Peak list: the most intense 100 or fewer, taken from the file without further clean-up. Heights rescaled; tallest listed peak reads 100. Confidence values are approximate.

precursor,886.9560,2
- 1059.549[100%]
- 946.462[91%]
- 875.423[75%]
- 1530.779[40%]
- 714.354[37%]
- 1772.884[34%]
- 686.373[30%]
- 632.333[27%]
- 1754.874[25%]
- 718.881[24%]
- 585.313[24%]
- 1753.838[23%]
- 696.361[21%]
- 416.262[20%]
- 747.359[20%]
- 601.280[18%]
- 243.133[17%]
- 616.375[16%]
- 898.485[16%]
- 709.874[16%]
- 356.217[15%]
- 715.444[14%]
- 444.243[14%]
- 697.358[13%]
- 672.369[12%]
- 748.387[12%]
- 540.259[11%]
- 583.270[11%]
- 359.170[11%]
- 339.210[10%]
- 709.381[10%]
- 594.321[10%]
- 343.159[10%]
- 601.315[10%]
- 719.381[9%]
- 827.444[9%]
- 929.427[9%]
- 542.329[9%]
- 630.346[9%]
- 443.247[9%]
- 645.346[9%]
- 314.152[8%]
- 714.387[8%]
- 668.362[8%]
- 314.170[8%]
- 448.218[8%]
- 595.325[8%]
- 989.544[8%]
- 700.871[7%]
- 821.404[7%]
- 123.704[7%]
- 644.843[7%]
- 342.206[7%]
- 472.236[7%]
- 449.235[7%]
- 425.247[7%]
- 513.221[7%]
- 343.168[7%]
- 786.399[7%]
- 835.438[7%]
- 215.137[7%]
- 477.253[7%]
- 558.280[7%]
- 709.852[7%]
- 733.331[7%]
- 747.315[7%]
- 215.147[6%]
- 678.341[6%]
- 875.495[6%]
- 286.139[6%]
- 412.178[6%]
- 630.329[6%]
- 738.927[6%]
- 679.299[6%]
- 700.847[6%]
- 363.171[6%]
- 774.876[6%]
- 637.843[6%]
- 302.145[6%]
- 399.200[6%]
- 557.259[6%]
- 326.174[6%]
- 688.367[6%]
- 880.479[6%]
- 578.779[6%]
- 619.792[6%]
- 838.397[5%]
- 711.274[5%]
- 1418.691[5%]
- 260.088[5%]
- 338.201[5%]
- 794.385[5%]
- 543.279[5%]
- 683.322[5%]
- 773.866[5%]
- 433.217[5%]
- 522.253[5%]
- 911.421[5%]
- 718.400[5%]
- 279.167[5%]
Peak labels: a2+ = 215.137, b2+ = 243.133, internal SDG = 260.088, b3-H2O+ = 338.201, b3+ = 356.217, y3+ = 416.262, b4-H2O+ = 425.247, b4+ = 443.247, b5-H2O+ = 540.259, b5+ = 558.280, y5+ = 632.333, a7+ = 686.373, b7-H2O+ = 696.361, b7-H2O+ M+1 = 697.358, y13-NH3++ = 700.847, b7+ = 714.354, y6+ = 747.359, b8+ = 827.444, y7+ = 875.423, b9-H2O+ = 880.479, b9+ = 898.485, y8-NH3+ = 929.427, y8+ = 946.462, y9+ = 1059.549, y14+ = 1530.779
Rank 1: EIISDGVLAQDESQLR (99%)
Intensity explained: 47%
Bond coverage: 10 of 15
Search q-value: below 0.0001
Species: Schizosaccharomyces pombe
Precursor neutral mass: 1771.897 Da
Residues whose order the peaks leave open: E1-I2, G6-V7, E12-S13, Q14-R16

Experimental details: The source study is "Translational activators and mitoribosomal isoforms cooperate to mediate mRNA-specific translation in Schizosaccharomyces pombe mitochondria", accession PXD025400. The sample was prepared from Schizosaccharomyces pombe 927. Sample details: material: mitochondria; extract: anti-cMyc immunoprecipitate. Enzyme used for proteolysis: trypsin. Spectrometer: timsTOF Pro.